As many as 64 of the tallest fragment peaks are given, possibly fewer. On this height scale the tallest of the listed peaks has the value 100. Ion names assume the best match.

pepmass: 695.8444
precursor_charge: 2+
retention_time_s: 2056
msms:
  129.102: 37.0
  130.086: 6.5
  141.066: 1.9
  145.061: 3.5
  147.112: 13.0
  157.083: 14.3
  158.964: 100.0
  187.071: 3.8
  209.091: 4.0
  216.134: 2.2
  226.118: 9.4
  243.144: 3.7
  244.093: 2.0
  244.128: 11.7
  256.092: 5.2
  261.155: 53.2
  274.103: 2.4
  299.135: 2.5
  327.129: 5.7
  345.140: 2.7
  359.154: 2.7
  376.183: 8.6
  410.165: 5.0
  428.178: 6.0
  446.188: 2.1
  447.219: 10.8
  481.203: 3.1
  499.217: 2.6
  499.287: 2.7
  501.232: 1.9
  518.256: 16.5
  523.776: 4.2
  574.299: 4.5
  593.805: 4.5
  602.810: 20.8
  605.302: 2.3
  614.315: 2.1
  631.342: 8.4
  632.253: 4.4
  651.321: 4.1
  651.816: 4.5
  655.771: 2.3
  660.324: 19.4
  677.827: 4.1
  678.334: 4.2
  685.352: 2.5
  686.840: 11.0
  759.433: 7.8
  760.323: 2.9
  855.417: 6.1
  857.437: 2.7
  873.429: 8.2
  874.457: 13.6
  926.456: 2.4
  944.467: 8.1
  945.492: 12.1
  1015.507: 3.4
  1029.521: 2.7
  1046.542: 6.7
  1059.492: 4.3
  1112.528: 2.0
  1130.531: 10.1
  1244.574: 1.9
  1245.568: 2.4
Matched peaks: y1 +K at 147.112, y2 +N at 261.155, y3 +D at 376.183, y4 +A at 447.219, y5 +A at 518.256, y6 +I at 631.342, y7 +K at 759.433, y8 +D at 874.457, y9 +A at 945.492, y10 +T at 1046.542, y10(2+) at 523.776, y11(2+) +T at 574.299, y12(2+) +G at 602.810, y13(2+) +N(deam) at 660.324, b2 +AN(deam) at 187.071, b3 +G at 244.093, b4 +T at 345.140, b5 +T at 446.188, b7 +AD at 632.253, b9 +KI at 873.429, b10 +A at 944.467, b11 +A at 1015.507, b12 +D at 1130.531, b13 +N at 1244.574, y1-18 at 129.102, y1-17 at 130.086, y2-18 at 243.144, y2-17 at 244.128, y3-17 at 359.154, y5-17 at 501.232, y6-17 at 614.315, y8-17 at 857.437, y10-17 at 1029.521, y12-18(2+) at 593.805, y13-18(2+) at 651.321, y13-17(2+) at 651.816, b4-18 at 327.129, b5-18 at 428.178, b6-18 at 499.217, b9-18 at 855.417, b10-18 at 926.456, b12-18 at 1112.528, p-18(2+) at 686.840, int N(deam)GT-18 at 256.092, int N(deam)GT at 274.103, b13 M+1 at 1245.568
Best match: AN(deam)GTTADKIAADNK
Chance of being right: 0.99
PTMs: deamidation on N2 | Formula: C56H95N17O24 | Backbone bonds with an ion: 13 of 13 | Source protein: Immunoglobulin G-binding protein A (spa, P38507) | Protein's organism: Staphylococcus aureus | Observed mass: 1389.674 Da

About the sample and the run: The origin of the sample is Arabidopsis thaliana. Enzyme: trypsin. Setup: Q Exactive, HCD.